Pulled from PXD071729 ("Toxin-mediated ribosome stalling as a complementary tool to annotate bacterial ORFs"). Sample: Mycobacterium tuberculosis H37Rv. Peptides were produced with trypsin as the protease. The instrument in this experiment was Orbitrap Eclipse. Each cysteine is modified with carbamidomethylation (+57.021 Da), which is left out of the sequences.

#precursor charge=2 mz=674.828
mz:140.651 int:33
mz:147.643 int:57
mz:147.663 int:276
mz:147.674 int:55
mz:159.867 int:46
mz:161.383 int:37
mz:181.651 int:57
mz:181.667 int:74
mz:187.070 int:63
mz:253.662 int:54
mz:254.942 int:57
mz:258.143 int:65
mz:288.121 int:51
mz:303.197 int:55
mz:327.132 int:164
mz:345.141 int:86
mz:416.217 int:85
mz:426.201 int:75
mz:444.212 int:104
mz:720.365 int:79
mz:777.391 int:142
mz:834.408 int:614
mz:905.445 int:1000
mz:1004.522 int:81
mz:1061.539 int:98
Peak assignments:
720.365 → y6
777.391 → y7 +G
834.408 → y8 +G
905.445 → y9 +A
1004.522 → y10 +V
1061.539 → y11 +G
187.070 → b2 +AD
288.121 → b3 +T
345.141 → b4 +G
444.212 → b5 +V
327.132 → b4-H2O
426.201 → b5-H2O
416.217 → a5
Sequences that fit:
1. ADTGVAGGQQSTTR - high, 99%
Mods: none
Theoretical neutral mass: 1347.6379 Da
Explained intensity: 75%
Cleavages seen: 7 of 13
Protein's organism: Mycobacterium tuberculosis